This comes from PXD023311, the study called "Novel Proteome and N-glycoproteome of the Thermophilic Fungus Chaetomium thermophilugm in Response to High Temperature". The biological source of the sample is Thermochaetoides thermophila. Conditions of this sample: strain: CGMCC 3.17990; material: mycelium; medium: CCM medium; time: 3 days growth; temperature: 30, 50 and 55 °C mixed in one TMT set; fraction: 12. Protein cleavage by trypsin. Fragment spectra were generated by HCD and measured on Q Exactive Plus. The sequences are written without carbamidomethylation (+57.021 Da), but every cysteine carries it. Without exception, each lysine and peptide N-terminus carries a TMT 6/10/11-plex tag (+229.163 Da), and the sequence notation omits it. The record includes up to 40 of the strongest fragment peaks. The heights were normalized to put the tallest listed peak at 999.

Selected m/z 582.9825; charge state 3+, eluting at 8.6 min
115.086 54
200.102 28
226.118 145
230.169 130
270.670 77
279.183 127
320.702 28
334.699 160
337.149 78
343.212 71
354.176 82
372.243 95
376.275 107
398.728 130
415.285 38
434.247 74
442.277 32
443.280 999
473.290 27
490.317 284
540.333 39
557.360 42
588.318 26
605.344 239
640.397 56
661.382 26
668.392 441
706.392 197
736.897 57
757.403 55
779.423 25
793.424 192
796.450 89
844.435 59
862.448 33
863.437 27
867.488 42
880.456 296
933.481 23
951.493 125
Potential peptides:
  AAAPQQASSTDNK - 99%
PTMs: only the fixed ones
Error: -3.3 ppm
Source protein: Septin-like protein (CTHT_0032480, G0S572)
Location: 165-177
Taxon: Chaetomium thermophilum
Order not shown by the fragments: A1-A2
Annotated peaks:
115.086 54 ?
200.102 28 QA internal
226.118 145 PQ internal
230.169 130 whole tag
270.670 77 ?
279.183 127 ?
320.702 28 ?
334.699 160 ?
337.149 78 ?
343.212 71 ?
354.176 82 PQQ internal
372.243 95 b2
376.275 107 y1
398.728 130 ?
415.285 38 a3
434.247 74 ?
442.277 32 ?
443.280 999 b3
473.290 27 y2-NH3
490.317 284 y2
540.333 39 b4
557.360 42 ?
588.318 26 y3-NH3
605.344 239 y3
640.397 56 a5
661.382 26 ?
668.392 441 b5
706.392 197 y4
736.897 57 ?
757.403 55 ?
779.423 25 b6-NH3
793.424 192 y5
796.450 89 b6
844.435 59 ?
862.448 33 y6-H2O
863.437 27 y6-NH3
867.488 42 b7
880.456 296 y6
933.481 23 y7-H2O
951.493 125 y7